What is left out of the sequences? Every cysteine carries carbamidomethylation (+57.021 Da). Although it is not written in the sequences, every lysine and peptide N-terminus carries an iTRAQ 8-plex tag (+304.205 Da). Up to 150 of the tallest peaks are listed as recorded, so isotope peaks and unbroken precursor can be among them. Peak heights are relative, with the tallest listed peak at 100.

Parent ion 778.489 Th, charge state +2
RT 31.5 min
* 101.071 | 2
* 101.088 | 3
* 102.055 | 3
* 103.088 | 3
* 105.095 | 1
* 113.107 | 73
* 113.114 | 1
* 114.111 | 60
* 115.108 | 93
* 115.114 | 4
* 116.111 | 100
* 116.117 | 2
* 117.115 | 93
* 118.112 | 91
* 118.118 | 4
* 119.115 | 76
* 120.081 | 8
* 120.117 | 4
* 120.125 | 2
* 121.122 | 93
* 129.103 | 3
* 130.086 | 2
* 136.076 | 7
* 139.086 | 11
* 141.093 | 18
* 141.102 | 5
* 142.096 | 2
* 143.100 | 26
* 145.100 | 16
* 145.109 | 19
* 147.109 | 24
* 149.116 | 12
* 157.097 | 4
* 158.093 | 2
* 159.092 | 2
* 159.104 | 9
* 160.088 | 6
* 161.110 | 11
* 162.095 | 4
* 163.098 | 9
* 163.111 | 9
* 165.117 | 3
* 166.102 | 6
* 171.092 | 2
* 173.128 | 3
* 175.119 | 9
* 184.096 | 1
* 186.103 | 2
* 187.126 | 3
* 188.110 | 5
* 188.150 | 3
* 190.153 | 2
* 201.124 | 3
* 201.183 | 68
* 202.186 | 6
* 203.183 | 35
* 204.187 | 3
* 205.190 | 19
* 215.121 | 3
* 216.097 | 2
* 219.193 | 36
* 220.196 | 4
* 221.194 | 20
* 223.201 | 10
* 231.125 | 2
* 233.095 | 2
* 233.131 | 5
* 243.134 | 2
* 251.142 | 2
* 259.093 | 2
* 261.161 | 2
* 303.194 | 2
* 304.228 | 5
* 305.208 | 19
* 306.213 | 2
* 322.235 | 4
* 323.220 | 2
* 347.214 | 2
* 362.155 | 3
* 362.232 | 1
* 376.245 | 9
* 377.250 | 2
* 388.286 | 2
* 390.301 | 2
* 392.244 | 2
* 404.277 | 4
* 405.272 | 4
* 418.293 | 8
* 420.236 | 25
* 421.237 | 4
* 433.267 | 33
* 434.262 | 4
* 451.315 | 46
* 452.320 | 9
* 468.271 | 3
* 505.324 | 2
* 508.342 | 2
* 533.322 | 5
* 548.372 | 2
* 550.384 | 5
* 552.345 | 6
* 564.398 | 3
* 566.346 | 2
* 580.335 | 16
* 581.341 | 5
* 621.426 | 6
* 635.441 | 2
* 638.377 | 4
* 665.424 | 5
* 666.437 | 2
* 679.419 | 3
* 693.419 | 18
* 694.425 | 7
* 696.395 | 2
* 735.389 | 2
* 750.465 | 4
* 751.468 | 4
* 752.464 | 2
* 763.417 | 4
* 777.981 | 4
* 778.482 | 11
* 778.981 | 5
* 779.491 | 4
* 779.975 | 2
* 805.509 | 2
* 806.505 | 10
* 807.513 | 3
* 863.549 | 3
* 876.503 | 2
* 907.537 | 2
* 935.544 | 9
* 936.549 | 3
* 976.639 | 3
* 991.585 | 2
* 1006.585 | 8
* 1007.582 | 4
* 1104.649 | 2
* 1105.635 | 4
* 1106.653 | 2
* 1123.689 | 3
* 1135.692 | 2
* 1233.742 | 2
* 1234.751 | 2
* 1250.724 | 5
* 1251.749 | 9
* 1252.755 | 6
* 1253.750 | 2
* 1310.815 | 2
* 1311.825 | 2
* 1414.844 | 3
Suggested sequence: QFLIEAVK (confidence 0.90)
Mods: only the fixed ones
Calculated mass: 1554.9595 Da
Cleavages seen: 7 of 7
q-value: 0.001
Precursor neutral mass: 1554.963 Da
Residues whose order the peaks leave open: none
Marked peaks: immonium Q = 101.071, immonium E = 102.055, tag reporter = 113.107, tag reporter = 113.114, tag reporter = 114.111, tag reporter = 115.108, tag reporter = 115.114, tag reporter = 116.111, tag reporter = 116.117, tag reporter = 117.115, tag reporter = 118.112, tag reporter = 118.118, tag reporter = 119.115, tag reporter = 120.117, tag reporter = 121.122, tag ion = 305.208, tag ion isotope = 306.213, a1 = 405.272, b1 = 433.267, y1 = 451.315, y1 isotope = 452.320, y2 = 550.384, a2 = 552.345, b2 = 580.335, b2 isotope = 581.341, y3 = 621.426, a3 = 665.424, b3 = 693.419, b3 isotope = 694.425, y4 = 750.465, y4 isotope = 751.468, y4 2nd isotope = 752.464, precursor++ = 778.482, precursor++ isotope = 778.981, b4 = 806.505, b4 isotope = 807.513, y5 = 863.549, b5 = 935.544, b5 isotope = 936.549, y6 = 976.639, b6 = 1006.585, b6 isotope = 1007.582, b7 = 1105.635, y7-NH3 = 1106.653, y7 = 1123.689

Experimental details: The sample is from Microcystis aeruginosa. The study asks how phosphorus limitation changes the proteome of the bloom-forming cyanobacterium Microcystis aeruginosa FACHB-905 and its microcystin production. Cultures were grown for 7 days at 5.4, 0.054 or 0 mg/L phosphorus, and biological replicates were combined in one 8-plex iTRAQ experiment. The runs are the 15 SCX fractions of that single labelled mixture. Cells ground in liquid nitrogen, TCA/acetone precipitation, SDT lysis, FASP trypsin digestion, 8-plex iTRAQ labelling, pooled, SCX fractionation into 15 fractions, C18 nanoLC-MS/MS (60 min) on Q Exactive, positive mode, top-10 HCD. The sample: strain: FACHB-905; material: cells; medium: BG-11 with varied phosphorus; time: 7 days; mixed conditions: phosphorus 5.4 mg/L (2 replicates), 0.054 mg/L (3 replicates), 0 mg/L (3 replicates); fraction: SCX fraction 6. Protease for the digest: trypsin. Instrument and fragmentation method: Q Exactive HF, HCD.